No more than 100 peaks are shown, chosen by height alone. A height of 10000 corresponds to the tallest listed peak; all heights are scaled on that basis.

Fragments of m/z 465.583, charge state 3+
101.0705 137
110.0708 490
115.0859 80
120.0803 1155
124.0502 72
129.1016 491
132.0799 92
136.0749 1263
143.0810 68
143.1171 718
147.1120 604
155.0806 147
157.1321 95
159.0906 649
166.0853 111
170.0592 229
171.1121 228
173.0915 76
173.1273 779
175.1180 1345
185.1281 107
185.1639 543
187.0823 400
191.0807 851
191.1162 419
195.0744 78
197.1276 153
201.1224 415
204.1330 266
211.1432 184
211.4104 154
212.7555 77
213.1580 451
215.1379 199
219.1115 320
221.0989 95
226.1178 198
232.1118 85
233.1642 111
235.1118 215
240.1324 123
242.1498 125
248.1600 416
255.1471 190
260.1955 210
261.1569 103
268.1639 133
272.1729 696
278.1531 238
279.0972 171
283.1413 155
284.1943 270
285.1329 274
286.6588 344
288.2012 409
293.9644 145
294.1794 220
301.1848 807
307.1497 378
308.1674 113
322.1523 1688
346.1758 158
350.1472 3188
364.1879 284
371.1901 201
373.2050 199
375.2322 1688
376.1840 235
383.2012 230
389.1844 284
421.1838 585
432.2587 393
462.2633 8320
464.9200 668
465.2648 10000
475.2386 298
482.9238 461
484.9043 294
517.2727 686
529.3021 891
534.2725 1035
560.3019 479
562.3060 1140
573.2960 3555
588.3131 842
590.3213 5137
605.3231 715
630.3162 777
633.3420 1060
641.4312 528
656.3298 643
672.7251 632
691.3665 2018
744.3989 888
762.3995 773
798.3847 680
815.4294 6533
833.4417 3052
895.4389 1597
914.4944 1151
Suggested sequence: YWLVAATQSSIR, probability 0.99
Theoretical neutral mass: 1393.7354 Da | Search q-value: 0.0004 | Stretches of unproven order: Y1-W2, L3-V4
Peak assignments:
175.1180,y1
288.2012,y2
375.2322,y3
462.2633,y4
590.3213,y5
691.3665,y6
762.3995,y7
833.4417,y8
350.1472,b2
573.2960,y5-NH3
286.6588,y5-H2O(2+)
744.3989,y7-H2O
815.4294,y8-H2O
914.4944,y9-H2O
322.1523,a2
115.0859,AA-CO internal
143.0810,AA internal
143.1171,VA-CO internal
155.0806,AT-H2O internal
171.1121,VA internal
173.0915,AT internal
173.1273,SI-CO internal
185.1639,LV-CO internal
201.1224,SI internal
213.1580,LV internal
242.1498,VAA internal
284.1943,LVA internal
101.0705,imm(Q)
136.0749,imm(Y)
159.0906,imm(W)

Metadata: Sample organism: Polytomella sp. SAG 198.80. Sample details: strain: SAG 198.80; material: cells; medium: HAP medium with acetate (1 gC/L); time: exponential growth phase. Protease for the digest: trypsin. The mass spectrometer used for acquisition was Q Exactive HF.